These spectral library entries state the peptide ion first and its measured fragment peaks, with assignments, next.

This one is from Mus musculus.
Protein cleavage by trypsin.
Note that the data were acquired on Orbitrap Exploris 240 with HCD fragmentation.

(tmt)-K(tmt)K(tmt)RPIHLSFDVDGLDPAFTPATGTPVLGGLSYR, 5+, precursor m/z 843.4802
120.080   37.7 "F immonium"
141.102   18.5 "PA-CO internal"
169.097   27.3 "PA internal"
169.133   7.5 "PV-CO internal"
197.128   5.2 "PV internal"
213.087   4.0 "DP internal"
249.123   5.1 "FT internal"
252.134   4.8 "TPA-H2O internal"
270.144   9.2 "TPA internal"
284.123   5.4 "DPA internal"
316.165   7.2 "PAF internal"
376.275   8.7
399.202   5.3
410.202   6.8
417.212   5.6 "PAFT internal"
428.213   4.6 "PATGT internal"
481.276   4.8 "y9++"
489.359   6.8
542.320   6.5
560.396   11.9
590.847   5.3
595.318   4.5 "y5"
633.391   5.3
633.892   5.5
637.402   34.3 "b10+++"
647.389   15.1
647.890   18.1
652.340   21.0 "y6"
659.464   5.1
670.424   8.6 "b11+++"
685.873   6.1 "y14-H2O++"
694.879   4.4 "y14++"
703.931   9.3
704.432   11.3
708.766   33.7 "b12+++"
727.773   39.0 "b13+++"
756.137   4.9
765.423   16.3 "y7"
765.471   4.8 "b14+++"
765.802   8.1 "b14+++ M+1"
797.807   11.8
803.477   8.5
803.810   100.0 "b15+++"
836.161   6.2 "b16+++"
859.840   7.5 "b17+++"
864.492   4.7 "y8"
955.599   16.5 "b10++"
961.544   58.2 "y9"
1005.133   4.8 "b11++"
1062.656   16.1 "b12++"
1083.632   4.5
1091.157   18.7 "b13++"
1119.614   17.0 "y11"
1121.637   23.7
1133.701   5.7
1147.700   11.2 "b14++"
1196.208   5.4 "b15-H2O++"
1205.213   53.6 "b15++"
1220.661   11.1 "y12"
1289.256   5.6 "b17++"
1291.700   5.6 "y13"
1370.741   8.2 "y14-H2O"
1388.750   30.2 "y14"
1407.856   5.8
ID confidence: 0.99

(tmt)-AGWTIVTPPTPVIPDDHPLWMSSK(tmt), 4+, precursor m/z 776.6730
110.071   41.4 "H immonium"
159.092   9.7 "W immonium"
169.133   18.9 "PV-CO internal"
171.113   20.1 "TP-CO internal"
183.149   14.5 "IP-CO internal"
195.113   9.6 "PP internal"
197.128   33.8 "PV internal"
199.107   16.9 "TP internal"
201.123   7.2 "VT internal"
211.144   10.2 "IP internal"
230.170   21.9 "intact tag"
252.134   7.7
278.150   9.3 "TPP-H2O internal"
296.160   23.2 "TPP internal"
310.212   13.4 "PVI internal"
355.197   7.6
358.229   8.4 "b2"
376.275   18.2 "y1"
383.192   12.0
395.228   10.7 "VTPP internal"
437.177   12.5
463.308   15.0 "y2"
465.172   19.0 "PDDH internal"
492.281   10.6 "PPTPV internal"
516.316   7.5 "a3"
530.261   7.8
535.269   11.8
544.307   23.8 "b3"
550.339   46.6 "y3"
577.370   10.8
601.329   9.1
605.366   13.8 "PPTPVI internal"
617.360   10.6 "a4"
627.344   32.0 "b4-H2O"
645.355   100.0 "b4"
681.379   48.3 "y4"
730.444   23.0 "a5"
740.429   11.8 "b5-H2O"
758.439   96.0 "b5"
771.384   31.8 "y11++"
771.885   32.8 "y11++ M+1"
774.377   8.1
782.534   11.4
817.446   7.3
827.926   10.8 "y12++"
828.428   12.2 "y12++ M+1"
829.512   7.3 "a6"
839.555   15.3
857.507   55.8 "b6"
867.459   51.2 "y5"
910.590   8.4
914.532   11.6
925.987   16.3 "y14++"
932.471   20.3
940.546   12.9 "b7-H2O"
958.555   42.5 "b7"
980.542   12.1 "y6"
1069.530   11.3
1073.562   7.3 "y17++"
1074.065   13.1 "y17++ M+1"
1077.595   63.9 "y7"
1214.656   10.6 "y8"
1541.762   28.4 "y11"
1542.765   29.3 "y11 M+1"
ID confidence: 0.99

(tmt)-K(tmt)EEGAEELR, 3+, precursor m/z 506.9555
110.071   12.3
112.087   6.2 "R-NH3 immonium"
113.071   3.6
115.086   3.5
116.071   6.3
120.081   3.2
133.043   4.2
156.077   3.9
156.113   4.0
158.092   14.4 "y1-NH3"
175.119   48.4 "y1"
176.160   3.3
188.159   3.0
230.170   31.1 "intact tag"
271.176   6.0 "y2-NH3"
280.220   7.7
288.203   69.5 "y2"
294.217   3.7 "b1++"
343.254   3.9
344.741   5.6
358.739   5.9 "b2++"
376.276   8.4
409.263   5.9
414.246   4.1
417.247   7.9 "y3"
423.260   12.3 "b3++"
451.771   8.5 "b4++"
473.292   14.1
473.330   5.8
474.796   3.6
487.289   21.3 "b5++"
500.951   4.9 "prec-H2O+++"
537.813   21.6
551.810   60.0 "b6++"
572.361   3.6
600.357   5.2
602.334   27.6
607.328   3.1 "b7-H2O++"
615.829   3.3
616.331   74.2 "b7++"
616.374   3.2
645.346   6.3
658.877   4.3
672.355   5.6
672.853   11.7
673.370   3.0
674.346   10.9 "y6"
680.866   46.1
681.366   100.0
695.866   3.9
803.387   11.2 "y7"
855.467   5.1
859.474   2.9
917.491   3.8
932.432   6.2 "y8"
945.486   4.7
1046.537   3.2
1073.529   4.6
1074.527   9.6
1077.540   3.1
1187.583   3.6
1202.601   9.0
1204.602   16.2
1210.618   3.5
ID confidence: 0.99

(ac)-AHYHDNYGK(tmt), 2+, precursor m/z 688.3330
110.071   100.0 "H immonium"
112.087   4.5
113.071   3.9
136.076   4.5 "Y immonium"
158.092   5.8
158.136   4.2
175.119   31.6
176.160   5.0
188.159   3.9
210.025   5.0
223.118   5.5 "a2"
230.169   48.2 "intact tag"
251.113   92.5 "b2"
253.093   6.6 "HD internal"
273.134   8.0 "HY-CO internal"
301.129   12.4 "HY internal"
301.208   4.7
338.165   4.6
338.182   68.8
376.275   10.1 "y1"
386.182   4.7 "a3"
414.176   16.7 "b3"
416.156   5.1 "YHD internal"
431.793   6.7
433.296   20.4 "y2"
447.315   4.1
481.747   12.0 "y6++"
497.256   4.3
519.329   9.2
523.243   5.0
559.307   4.5
576.356   4.8
577.360   4.8
587.426   12.8
596.324   4.3
596.360   10.8 "y3"
612.835   4.5
631.807   5.2 "y8++"
655.854   18.9
678.889   4.2
679.398   6.6
686.496   5.8
710.401   23.5 "y4"
734.331   4.0
779.377   12.8
785.563   7.3
799.436   4.0
825.429   29.5 "y5"
878.447   8.7
928.476   6.1
945.456   10.4 "y6-NH3"
949.486   12.6
962.489   26.5 "y6"
1037.648   24.9
1075.498   4.9
1125.553   6.7 "y7"
1216.560   4.3
1216.665   10.4
1217.552   11.3
1217.683   14.0
1218.703   12.0
1219.572   10.0
1220.696   10.1
1221.553   4.6
ID confidence: 0.99

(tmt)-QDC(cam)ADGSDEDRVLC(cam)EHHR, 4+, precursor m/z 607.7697
110.071   52.5 "H immonium"
112.087   6.5 "R-NH3 immonium"
116.016   56.9
133.043   48.0 "C(cam) immonium"
175.119   72.5 "y1"
187.071   6.3 "AD internal"
230.170   20.3 "intact tag"
245.645   15.3
254.123   6.9
271.642   24.6
295.151   6.9 "y2-NH3"
307.161   8.0
312.178   22.7 "y2"
343.254   9.8
358.229   26.9 "b1"
367.711   8.3
376.276   27.0
399.710   12.0
408.223   6.6
433.729   8.5
434.221   8.9
434.723   10.9
447.313   33.6
447.726   9.6
449.236   26.7 "y3"
465.727   9.7
469.739   7.4
473.255   100.0 "b2"
479.725   11.3
480.227   14.9
480.313   16.3
490.282   65.3
537.242   7.2 "y13+++"
542.277   46.8
545.272   6.8 "y8-NH3++"
548.268   6.3
548.360   18.9
553.785   23.8 "y8++"
578.280   12.6 "y4"
605.291   24.4 "a3"
611.298   15.5 "y9++"
633.286   69.1 "b3"
645.374   6.4
662.403   24.7
667.314   8.4
668.348   8.5
675.820   36.3 "y10++"
704.322   19.1 "b4"
733.333   27.4 "y11++"
738.309   18.3 "y5"
774.421   7.7
776.849   28.9 "y12++"
791.447   13.1
796.355   7.4 "y13-H2O++"
796.850   10.6 "y13-NH3++"
805.359   75.1 "y13++"
819.349   20.9 "b5"
851.396   10.1 "y6"
853.868   14.7 "y14-H2O++"
862.874   42.7 "y14++"
876.370   7.0 "b6"
889.887   6.7 "y15-NH3++"
898.392   14.4 "y15++"
950.462   7.3 "y7"
ID confidence: 0.99